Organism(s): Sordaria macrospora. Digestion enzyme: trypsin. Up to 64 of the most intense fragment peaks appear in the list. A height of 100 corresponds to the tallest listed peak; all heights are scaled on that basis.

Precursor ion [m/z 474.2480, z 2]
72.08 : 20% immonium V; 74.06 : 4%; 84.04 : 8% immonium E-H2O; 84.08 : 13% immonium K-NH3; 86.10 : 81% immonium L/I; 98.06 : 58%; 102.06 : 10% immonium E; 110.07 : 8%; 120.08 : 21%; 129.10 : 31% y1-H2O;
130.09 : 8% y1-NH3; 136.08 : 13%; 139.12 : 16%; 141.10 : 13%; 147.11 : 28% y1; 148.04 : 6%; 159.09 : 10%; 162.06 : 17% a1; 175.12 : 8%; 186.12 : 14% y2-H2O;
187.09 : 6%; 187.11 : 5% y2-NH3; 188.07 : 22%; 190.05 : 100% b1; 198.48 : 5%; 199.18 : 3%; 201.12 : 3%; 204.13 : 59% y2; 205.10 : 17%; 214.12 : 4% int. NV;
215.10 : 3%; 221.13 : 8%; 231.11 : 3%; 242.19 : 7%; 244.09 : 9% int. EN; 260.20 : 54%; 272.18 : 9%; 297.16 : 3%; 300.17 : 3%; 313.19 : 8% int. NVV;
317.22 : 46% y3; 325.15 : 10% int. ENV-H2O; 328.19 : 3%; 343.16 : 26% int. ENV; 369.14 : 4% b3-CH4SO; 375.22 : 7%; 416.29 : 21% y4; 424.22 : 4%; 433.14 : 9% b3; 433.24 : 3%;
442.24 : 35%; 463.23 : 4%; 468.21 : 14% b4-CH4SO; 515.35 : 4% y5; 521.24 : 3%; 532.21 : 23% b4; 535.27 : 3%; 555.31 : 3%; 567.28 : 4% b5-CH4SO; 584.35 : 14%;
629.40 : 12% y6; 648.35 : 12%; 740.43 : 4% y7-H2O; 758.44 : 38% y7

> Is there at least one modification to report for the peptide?
Yes, the peptide has acetylation on the N-terminus and oxidation on M1.

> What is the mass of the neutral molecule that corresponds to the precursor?
946.481 Da, obtained as 2 × (m/z − 1.00728).

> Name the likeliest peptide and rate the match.
[Acetyl]-M[Oxidation]ENVVIGK (confident, 99%)

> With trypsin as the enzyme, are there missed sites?
Count: 0.

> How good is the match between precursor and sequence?
Calculated m/z: 474.2470; error: +2.2 ppm.

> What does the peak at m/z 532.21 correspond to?
The peak at m/z 532.21 is b4: the first 4 residues (MENV), charge 1+.

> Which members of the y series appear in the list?
y1, y2, y3, y4, y5, y6 and y7.